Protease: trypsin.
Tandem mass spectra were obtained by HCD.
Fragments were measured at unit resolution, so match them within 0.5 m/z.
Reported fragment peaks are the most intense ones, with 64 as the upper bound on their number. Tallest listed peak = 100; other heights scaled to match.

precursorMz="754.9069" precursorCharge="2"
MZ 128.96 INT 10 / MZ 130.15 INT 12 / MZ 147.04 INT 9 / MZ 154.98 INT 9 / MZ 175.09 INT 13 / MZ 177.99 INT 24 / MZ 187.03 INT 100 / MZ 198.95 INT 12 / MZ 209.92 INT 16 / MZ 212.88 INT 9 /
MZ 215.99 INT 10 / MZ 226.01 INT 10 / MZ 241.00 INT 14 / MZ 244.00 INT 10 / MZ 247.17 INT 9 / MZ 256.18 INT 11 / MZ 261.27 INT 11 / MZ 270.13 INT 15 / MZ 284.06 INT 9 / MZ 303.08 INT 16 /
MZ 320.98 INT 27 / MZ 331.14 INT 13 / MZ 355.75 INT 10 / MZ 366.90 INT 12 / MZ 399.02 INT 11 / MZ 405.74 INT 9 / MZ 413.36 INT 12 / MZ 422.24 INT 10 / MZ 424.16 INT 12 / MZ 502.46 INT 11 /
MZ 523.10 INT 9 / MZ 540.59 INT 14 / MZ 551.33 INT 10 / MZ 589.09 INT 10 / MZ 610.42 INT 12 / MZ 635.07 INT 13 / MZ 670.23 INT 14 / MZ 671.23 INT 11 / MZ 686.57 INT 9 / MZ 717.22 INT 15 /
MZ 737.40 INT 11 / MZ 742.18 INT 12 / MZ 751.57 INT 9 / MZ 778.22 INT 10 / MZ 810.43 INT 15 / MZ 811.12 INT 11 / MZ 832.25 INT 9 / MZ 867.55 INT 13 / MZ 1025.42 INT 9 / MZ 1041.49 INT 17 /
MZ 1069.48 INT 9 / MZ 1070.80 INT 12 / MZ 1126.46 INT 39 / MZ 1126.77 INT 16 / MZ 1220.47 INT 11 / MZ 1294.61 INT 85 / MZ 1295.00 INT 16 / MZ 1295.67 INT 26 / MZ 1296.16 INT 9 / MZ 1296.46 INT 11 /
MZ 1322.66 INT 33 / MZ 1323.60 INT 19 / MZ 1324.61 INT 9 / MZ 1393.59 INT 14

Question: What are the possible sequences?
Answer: RLGPVSAEGTTGPVPA - 99%

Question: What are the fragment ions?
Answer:
187.03	y2
1294.61	a14
1126.46	b12
1322.66	b14
1323.60	b14 13C
810.43	b8
270.13	b2
867.55	b9
610.42	b6
424.16	b4
422.24	y5-H2O
128.96	a1
1069.48	b11

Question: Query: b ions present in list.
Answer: b2, b4, b6, b8, b9, b11, b12 and b14.

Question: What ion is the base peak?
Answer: m/z 187.03 represents y2, namely the last 2 residues (PA), charge 1+.

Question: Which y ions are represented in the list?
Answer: y2.